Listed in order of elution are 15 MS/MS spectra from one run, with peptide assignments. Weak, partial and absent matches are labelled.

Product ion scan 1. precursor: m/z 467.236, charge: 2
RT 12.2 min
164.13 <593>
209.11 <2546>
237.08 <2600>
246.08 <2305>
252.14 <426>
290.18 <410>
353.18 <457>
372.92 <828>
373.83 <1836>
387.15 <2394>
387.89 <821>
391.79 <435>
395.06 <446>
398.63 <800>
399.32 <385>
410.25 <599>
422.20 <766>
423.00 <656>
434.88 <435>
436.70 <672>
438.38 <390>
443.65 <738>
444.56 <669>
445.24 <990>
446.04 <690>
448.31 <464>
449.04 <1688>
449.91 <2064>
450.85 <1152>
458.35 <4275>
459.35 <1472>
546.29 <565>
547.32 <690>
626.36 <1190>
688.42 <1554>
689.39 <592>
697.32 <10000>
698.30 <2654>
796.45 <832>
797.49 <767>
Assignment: HVANHEAR
Posterior probability: 99%
Assignments: 209.11 a2 | 237.08 b2 | 246.08 y2 | 290.18 b3-H2O | 422.20 b4 | 458.35 precursor-H2O++ | 626.36 y5 | 688.42 b6 | 689.39 b6 13C | 697.32 y6 | 698.30 y6 13C | 796.45 y7

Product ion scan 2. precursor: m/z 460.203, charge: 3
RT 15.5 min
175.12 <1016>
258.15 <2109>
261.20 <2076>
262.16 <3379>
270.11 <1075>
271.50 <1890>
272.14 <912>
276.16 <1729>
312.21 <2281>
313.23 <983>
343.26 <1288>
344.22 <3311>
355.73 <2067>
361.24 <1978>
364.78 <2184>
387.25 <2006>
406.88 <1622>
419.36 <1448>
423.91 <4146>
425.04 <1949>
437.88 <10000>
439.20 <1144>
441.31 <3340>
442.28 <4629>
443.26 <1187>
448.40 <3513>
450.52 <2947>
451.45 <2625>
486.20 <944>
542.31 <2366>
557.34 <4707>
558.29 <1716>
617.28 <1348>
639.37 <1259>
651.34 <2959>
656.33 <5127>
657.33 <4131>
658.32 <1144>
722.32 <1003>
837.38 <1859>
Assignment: TYRDDADTEHR
Posterior probability: 99%
Assignments: 175.12 y1 | 312.21 y2 | 355.73 y6-H2O++ | 364.78 y6++ | 419.36 b7++ | 441.31 y3 | 542.31 y4 | 639.37 y10++ or y5-H2O | 651.34 b5 | 722.32 b6 | 837.38 b7

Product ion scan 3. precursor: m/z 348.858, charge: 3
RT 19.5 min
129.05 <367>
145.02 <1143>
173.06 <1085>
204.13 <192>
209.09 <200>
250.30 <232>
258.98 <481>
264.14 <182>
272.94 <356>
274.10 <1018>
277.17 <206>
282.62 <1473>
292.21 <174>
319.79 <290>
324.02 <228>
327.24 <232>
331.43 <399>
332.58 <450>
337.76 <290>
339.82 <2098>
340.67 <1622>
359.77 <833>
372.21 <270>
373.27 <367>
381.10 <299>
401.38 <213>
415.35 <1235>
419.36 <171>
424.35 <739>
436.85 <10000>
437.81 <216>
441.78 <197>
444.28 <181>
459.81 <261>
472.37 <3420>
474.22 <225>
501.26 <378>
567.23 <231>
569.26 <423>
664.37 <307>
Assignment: TAAHYGAVVR
Posterior probability: 99%
Assignments: 145.02 a2 | 173.06 b2 | 274.10 y2 | 332.58 y6++ | 373.27 y3 | 381.10 b4 | 401.38 y7++ | 436.85 y8++ | 444.28 y4 | 472.37 y9++ | 501.26 y5 | 664.37 y6

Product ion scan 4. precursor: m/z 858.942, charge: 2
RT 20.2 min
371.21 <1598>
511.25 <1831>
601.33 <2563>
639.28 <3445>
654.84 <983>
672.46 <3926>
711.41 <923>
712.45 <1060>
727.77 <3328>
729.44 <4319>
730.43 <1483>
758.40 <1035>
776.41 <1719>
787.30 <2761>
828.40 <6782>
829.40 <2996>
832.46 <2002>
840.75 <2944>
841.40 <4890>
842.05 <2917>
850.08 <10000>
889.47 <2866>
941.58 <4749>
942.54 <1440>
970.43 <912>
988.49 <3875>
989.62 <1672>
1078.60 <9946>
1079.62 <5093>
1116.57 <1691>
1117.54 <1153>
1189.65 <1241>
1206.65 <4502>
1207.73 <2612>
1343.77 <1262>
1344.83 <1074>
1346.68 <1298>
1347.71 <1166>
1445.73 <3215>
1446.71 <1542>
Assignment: GSTQHQHLVQTEVPR
Posterior probability: 99%
Assignments: 371.21 y3 | 511.25 b5 | 601.33 y5 | 639.28 b6 | 672.46 y11++ | 711.41 y6-H2O | 712.45 y6-NH3 | 729.44 y6 | 730.43 y6 13C | 758.40 b7-H2O | 776.41 b7 | 828.40 y7 | 829.40 y7 13C | 850.08 precursor-H2O++ | 889.47 b8 | 941.58 y8 | 942.54 y8 13C | 970.43 b9-H2O | 988.49 b9 | 989.62 b9 13C | 1078.60 y9 | 1079.62 y9 13C | 1116.57 b10 | 1117.54 b10 13C | 1189.65 y10-NH3 or a11 | 1206.65 y10 | 1207.73 y10 13C | 1343.77 y11 | 1344.83 y11 13C | 1346.68 b12 | 1347.71 b12 13C | 1445.73 b13 | 1446.71 b13 13C

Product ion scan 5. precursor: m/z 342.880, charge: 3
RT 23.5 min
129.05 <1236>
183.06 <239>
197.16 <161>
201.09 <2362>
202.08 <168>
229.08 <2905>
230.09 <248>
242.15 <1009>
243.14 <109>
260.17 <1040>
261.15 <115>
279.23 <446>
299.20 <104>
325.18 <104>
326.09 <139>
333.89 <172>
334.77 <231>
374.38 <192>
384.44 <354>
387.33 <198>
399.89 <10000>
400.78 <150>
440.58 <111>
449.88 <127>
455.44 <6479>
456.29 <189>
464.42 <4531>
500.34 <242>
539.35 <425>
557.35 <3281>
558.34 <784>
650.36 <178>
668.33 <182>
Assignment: VEIKPAELK
Posterior probability: 98%
Assignments: 129.05 y1-H2O | 201.09 a2 | 229.08 b2 | 242.15 y2-H2O | 260.17 y2 | 279.23 y5++ | 384.44 b7++ | 399.89 y7++ | 455.44 y8-H2O++ | 464.42 y8++ | 557.35 y5 | 558.34 y5 13C

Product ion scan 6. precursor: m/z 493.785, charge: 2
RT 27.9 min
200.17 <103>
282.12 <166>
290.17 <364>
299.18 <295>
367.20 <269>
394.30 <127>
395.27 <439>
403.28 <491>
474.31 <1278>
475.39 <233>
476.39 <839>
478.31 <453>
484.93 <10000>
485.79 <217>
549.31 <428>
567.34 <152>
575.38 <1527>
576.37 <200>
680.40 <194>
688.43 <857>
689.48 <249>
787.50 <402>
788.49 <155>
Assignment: QAVLTALDR
Posterior probability: 99%
Assignments: 200.17 b2 | 290.17 y2 | 299.18 b3 | 394.30 b4-H2O | 395.27 b4-NH3 | 403.28 y3 | 474.31 y4 | 475.39 y4 13C | 484.93 precursor-H2O++ | 567.34 b6-NH3 | 575.38 y5 | 576.37 y5 13C | 680.40 b7-NH3 | 688.43 y6 | 689.48 y6 13C | 787.50 y7 | 788.49 y7 13C

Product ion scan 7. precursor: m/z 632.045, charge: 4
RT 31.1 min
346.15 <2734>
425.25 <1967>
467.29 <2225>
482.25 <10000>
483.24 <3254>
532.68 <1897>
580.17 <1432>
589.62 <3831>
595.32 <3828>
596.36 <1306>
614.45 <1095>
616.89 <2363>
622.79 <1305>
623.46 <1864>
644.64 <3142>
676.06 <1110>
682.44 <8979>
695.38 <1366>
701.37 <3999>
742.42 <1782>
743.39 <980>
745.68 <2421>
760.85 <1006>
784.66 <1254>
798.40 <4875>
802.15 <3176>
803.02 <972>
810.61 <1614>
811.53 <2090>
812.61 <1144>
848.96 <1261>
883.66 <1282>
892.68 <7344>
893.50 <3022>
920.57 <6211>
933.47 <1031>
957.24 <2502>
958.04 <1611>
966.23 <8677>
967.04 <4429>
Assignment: HNM[+15.9949]PFGEVGKGEYGTYFIGYSR
Posterior probability: 90%
Assignments: 425.25 y3 | 482.25 y4 | 483.24 y4 13C | 595.32 y5 | 596.36 y5 13C | 644.64 b17+++ | 682.44 b18+++ or b6-H2O | 701.37 b19+++ | 742.42 y6 | 743.39 y6 13C | 784.66 b21+++ | 848.96 y15++ | 892.68 b16++ | 966.23 b17++

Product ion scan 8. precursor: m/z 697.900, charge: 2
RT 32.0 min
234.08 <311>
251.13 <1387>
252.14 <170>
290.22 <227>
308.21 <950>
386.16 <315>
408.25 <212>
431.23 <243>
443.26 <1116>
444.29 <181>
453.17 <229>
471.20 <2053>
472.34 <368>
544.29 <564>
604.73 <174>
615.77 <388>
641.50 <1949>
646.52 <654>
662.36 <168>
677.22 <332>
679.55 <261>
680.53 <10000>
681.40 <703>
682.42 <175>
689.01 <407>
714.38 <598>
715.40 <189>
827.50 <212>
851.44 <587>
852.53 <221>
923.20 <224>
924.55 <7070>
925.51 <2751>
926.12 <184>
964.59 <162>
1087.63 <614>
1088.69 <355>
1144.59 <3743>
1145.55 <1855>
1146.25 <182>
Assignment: LHGYPLGILANAR
Posterior probability: 99%
Assignments: 234.08 b2-NH3 | 251.13 b2 | 290.22 b3-H2O | 308.21 b3 | 431.23 y4 | 443.26 a4 | 453.17 b4-H2O | 471.20 b4 | 472.34 b4 13C | 544.29 y5 | 641.50 y12++ | 681.40 b6 | 682.42 b6 13C | 689.01 precursor-H2O++ | 714.38 y7 | 715.40 y7 13C | 827.50 y8 | 851.44 b8 | 852.53 b8 13C | 924.55 y9 | 925.51 y9 13C | 964.59 b9 | 1087.63 y10 | 1088.69 y10 13C | 1144.59 y11 | 1145.55 y11 13C

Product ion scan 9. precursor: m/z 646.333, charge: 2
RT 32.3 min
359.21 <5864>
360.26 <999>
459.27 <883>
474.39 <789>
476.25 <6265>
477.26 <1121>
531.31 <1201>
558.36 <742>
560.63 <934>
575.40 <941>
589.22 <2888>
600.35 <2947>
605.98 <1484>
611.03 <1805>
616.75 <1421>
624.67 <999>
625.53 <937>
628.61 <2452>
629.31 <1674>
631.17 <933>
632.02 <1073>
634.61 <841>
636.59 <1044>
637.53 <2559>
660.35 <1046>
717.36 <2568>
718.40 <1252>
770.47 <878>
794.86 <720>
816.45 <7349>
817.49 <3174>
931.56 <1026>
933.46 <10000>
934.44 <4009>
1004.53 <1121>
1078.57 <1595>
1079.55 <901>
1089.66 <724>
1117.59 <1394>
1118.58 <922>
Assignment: GRFDVGWDALR
Posterior probability: 99%
Assignments: 359.21 y3 | 360.26 y3 13C | 459.27 b4-NH3 | 474.39 y4 | 476.25 b4 | 477.26 b4 13C | 558.36 b5-NH3 | 575.40 b5 | 637.53 precursor-H2O++ | 660.35 y5 | 717.36 y6 | 718.40 y6 13C | 816.45 y7 | 817.49 y7 13C | 931.56 y8 | 933.46 b8 | 934.44 b8 13C | 1004.53 b9 | 1078.57 y9 | 1079.55 y9 13C | 1089.66 a10 | 1117.59 b10 | 1118.58 b10 13C

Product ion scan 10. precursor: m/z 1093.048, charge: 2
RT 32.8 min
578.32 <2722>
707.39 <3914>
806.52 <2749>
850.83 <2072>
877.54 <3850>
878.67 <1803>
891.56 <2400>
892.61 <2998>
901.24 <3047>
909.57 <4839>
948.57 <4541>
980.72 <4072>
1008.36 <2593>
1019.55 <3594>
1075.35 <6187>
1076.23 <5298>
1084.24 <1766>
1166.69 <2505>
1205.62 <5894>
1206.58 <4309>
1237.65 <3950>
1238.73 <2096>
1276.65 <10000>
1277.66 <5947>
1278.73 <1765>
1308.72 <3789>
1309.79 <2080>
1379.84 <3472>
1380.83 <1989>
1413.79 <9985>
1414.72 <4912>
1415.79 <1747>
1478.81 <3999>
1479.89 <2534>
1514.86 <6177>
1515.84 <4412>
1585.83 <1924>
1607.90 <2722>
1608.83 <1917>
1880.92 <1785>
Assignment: LGTLTNATHADAAAAVEAAMSAK
Posterior probability: 99%
Assignments: 578.32 y6 | 707.39 y7 | 806.52 y8 | 850.83 y18++ | 877.54 y9 | 878.67 y9 13C | 891.56 b9-H2O | 892.61 b9-NH3 | 901.24 y19++ | 909.57 b9 | 948.57 y10 | 980.72 b10 | 1008.36 y21++ | 1019.55 y11 | 1084.24 precursor-H2O++ | 1166.69 b12 | 1205.62 y13 | 1206.58 y13 13C | 1237.65 b13 | 1238.73 b13 13C | 1276.65 y14 | 1277.66 y14 13C | 1308.72 b14 | 1309.79 b14 13C | 1379.84 b15 | 1380.83 b15 13C | 1413.79 y15 | 1414.72 y15 13C | 1478.81 b16 | 1479.89 b16 13C | 1514.86 y16 | 1515.84 y16 13C | 1585.83 y17 | 1607.90 b17 | 1608.83 b17 13C | 1880.92 b20

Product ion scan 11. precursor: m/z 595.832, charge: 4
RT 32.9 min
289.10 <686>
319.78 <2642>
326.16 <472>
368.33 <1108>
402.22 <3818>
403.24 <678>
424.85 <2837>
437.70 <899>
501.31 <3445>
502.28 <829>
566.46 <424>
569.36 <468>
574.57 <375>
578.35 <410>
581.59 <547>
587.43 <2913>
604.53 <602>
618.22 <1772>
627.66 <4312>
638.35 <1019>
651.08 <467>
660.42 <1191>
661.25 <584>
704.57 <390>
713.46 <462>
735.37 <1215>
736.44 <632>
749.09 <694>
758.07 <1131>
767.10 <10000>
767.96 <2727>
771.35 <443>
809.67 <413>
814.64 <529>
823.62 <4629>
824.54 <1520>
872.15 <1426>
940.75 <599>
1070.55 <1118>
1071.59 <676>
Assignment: LRTELASLADHPIDLPHVIGGR
Posterior probability: 99%
Assignments: 289.10 y3 | 319.78 y6++ | 368.33 y7++ | 402.22 y4 | 403.24 y4 13C | 424.85 y8++ | 437.70 y12+++ | 501.31 y5 | 502.28 y5 13C | 578.35 y11-H2O++ | 587.43 y11++ | 604.53 b11++ | 627.66 b17+++ or y18+++ | 638.35 y6 | 660.42 b18+++ | 713.46 y13++ | 735.37 y7 | 736.44 y7 13C | 749.09 y14++ | 758.07 b14-H2O++ | 767.10 b14++ | 771.35 b7 | 823.62 b15++ | 872.15 b16++ | 1070.55 b10 | 1071.59 b10 13C

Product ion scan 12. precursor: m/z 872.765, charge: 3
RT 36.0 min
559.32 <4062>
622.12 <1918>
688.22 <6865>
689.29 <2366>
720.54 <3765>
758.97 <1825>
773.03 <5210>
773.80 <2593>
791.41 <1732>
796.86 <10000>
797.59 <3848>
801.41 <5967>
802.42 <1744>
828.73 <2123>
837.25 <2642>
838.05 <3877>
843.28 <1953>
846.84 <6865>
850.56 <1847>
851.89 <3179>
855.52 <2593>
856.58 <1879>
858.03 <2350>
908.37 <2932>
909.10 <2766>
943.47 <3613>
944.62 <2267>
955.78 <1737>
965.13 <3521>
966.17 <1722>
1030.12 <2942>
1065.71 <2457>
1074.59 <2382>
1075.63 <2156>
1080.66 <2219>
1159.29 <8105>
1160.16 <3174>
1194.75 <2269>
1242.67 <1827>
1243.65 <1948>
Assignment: IDAPYM[+15.9949]RPGLDEPAMAALEAEALR
Posterior probability: 90%
Assignments: 559.32 y5 | 622.12 y12++ | 688.22 y6 or b12++ | 773.03 y21+++ | 796.86 y22+++ | 801.41 y7 | 802.42 y7 13C | 837.25 b15++ | 855.52 y8-NH3 | 908.37 b17++ | 943.47 y9 | 944.62 y9 13C | 955.78 y18++ or b18-H2O++ | 965.13 b18++ | 1074.59 y10 | 1159.29 y21++ | 1194.75 y22++ | 1242.67 y12

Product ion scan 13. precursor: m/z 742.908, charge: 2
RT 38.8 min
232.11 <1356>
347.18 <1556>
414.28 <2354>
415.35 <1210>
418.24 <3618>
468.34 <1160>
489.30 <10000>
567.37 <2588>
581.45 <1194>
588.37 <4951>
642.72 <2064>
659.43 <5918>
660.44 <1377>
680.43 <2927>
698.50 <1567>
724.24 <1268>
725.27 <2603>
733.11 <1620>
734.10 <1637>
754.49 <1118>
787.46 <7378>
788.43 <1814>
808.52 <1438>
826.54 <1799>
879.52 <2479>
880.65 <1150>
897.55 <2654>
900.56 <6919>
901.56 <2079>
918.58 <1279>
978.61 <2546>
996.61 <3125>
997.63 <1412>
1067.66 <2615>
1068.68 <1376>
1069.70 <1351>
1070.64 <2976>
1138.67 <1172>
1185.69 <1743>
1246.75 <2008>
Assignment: VTVDGLLQAVAADGR
Posterior probability: 99%
Assignments: 232.11 y2 | 347.18 y3 | 418.24 y4 | 489.30 y5 | 567.37 b6-H2O | 588.37 y6 | 659.43 y7 | 660.44 y7 13C | 680.43 b7-H2O | 698.50 b7 | 734.10 precursor-H2O++ | 787.46 y8 | 788.43 y8 13C | 808.52 b8-H2O | 826.54 b8 | 879.52 b9-H2O | 880.65 b9-H2O 13C | 897.55 b9 | 900.56 y9 | 901.56 y9 13C | 978.61 b10-H2O | 996.61 b10 | 997.63 b10 13C | 1067.66 b11 | 1068.68 b11 13C | 1070.64 y11 | 1138.67 b12 | 1185.69 y12

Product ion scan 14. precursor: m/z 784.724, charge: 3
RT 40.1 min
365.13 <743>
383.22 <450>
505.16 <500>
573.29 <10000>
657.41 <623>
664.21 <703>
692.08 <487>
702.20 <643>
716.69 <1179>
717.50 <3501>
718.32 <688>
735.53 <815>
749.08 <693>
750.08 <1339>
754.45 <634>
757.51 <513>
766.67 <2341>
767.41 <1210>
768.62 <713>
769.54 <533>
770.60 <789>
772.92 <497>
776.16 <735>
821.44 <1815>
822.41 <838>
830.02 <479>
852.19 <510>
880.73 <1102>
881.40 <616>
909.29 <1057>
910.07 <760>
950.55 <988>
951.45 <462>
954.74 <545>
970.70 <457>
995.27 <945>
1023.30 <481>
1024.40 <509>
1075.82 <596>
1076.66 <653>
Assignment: ALAGNPLFAGTEFIESPDEFAR
Posterior probability: 60%
Assignments: 757.51 b15-H2O++ | 766.67 b15++ | 767.41 b8-NH3 | 821.44 y7 | 822.41 y7 13C | 950.55 y8 | 951.45 y8 13C

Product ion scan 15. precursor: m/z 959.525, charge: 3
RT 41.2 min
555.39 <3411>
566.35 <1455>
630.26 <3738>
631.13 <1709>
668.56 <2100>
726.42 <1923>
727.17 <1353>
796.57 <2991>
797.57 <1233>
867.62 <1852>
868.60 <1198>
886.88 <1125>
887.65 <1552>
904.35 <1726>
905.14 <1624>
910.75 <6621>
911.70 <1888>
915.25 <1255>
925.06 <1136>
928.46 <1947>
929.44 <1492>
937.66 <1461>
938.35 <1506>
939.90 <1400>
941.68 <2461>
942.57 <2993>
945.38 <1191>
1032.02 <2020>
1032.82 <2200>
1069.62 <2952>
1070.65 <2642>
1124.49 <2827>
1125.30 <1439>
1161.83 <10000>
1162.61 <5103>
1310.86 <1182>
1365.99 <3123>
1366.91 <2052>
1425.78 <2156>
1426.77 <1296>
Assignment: LM[+15.9949]AAAGVPVLEELDPDAVTTAQLPVLVK
Posterior probability: 90%
Assignments: 555.39 y5 | 630.26 b7 | 631.13 b7 13C | 668.56 y6 | 726.42 y14++ | 796.57 y7 | 797.57 y7 13C | 867.62 y8 | 868.60 y8 13C | 1032.02 b21-H2O++ | 1069.62 y10 | 1124.49 y21++ | 1161.83 b23++ | 1310.86 b13 | 1365.99 b27++ | 1425.78 b14 | 1426.77 b14 13C

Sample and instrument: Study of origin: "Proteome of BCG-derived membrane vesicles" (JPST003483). The material is from Mycobacterium tuberculosis variant bovis BCG. The proteomes of membrane vesicles (extracellular vesicles) from Mycobacterium bovis BCG were compared between two culture conditions: static culture in Sauton's medium, used for vaccine production, and planktonic culture in Mueller-Hinton II broth. Two samples came from each condition. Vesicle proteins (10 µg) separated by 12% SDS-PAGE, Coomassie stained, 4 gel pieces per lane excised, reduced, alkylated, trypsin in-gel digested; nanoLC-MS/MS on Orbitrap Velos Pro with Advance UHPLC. Sample details: strain: BCG; material: membrane vesicles; extract: SDS-PAGE in-gel tryptic digest. Digested with trypsin. Acquisition instrument: LTQ Orbitrap Velos Pro. Expect fragment mass errors of up to 0.5 m/z.